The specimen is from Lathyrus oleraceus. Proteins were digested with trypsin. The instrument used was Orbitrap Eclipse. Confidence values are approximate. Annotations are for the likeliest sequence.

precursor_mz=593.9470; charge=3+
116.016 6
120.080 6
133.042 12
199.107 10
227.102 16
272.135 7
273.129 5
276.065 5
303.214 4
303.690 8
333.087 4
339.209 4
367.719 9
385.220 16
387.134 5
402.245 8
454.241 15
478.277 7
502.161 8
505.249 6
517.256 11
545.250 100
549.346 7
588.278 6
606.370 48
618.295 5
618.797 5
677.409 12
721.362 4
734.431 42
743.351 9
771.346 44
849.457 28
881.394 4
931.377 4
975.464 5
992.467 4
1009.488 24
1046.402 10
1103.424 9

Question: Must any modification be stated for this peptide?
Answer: Yes. Modification entry: carbamidomethylation on C4 and carbamidomethylation on C7.

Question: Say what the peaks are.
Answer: 303.21 -> y2 +RK, 549.35 -> y4 +FV, 606.37 -> y5 +G, 303.69 -> y5^2+, 677.41 -> y6 +A, 339.21 -> y6^2+, 734.43 -> y7 +G, 367.72 -> y7^2+, 849.46 -> y8 +D, 1009.49 -> y9 +C[+57.0215], 505.25 -> y9^2+, 618.30 -> y11^2+ +PE, 272.14 -> b2 +RD, 385.22 -> b3 +I, 545.25 -> b4 +C[+57.0215], 273.13 -> b4^2+, 771.35 -> b6 +PE, 931.38 -> b7 +C[+57.0215], 1046.40 -> b8 +D, 1103.42 -> b9 +G, 992.47 -> y9-NH3, 517.26 -> a4, 743.35 -> a6, 199.11 -> internal-PE-CO, 227.10 -> internal-PE, 276.07 -> internal-C[+57.0215]D, 333.09 -> internal-C[+57.0215]DG, 387.13 -> internal-C[+57.0215]PE, 502.16 -> internal-PEC[+57.0215]D, 120.08 -> immonium F, 133.04 -> immonium C(cam), 618.80 -> y11^2+ M+1

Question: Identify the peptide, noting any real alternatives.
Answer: RDIC[+57.0215]PEC[+57.0215]DGAGFVRK
Match confidence: almost certain

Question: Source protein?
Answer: Uncharacterized protein (KIW84_034425, A0A9D5B563, Pisum sativum), residues 110 to 124.

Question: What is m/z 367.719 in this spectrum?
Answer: You are looking at y7^2+ at m/z 367.719, which corresponds to the last 7 residues (GAGFVRK), charge 2+.

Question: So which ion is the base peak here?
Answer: The identity of the m/z 545.250 peak is b4: the first 4 residues (RDIC), charge 1+.

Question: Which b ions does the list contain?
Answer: b2, b3, b4, b6, b7, b8 and b9.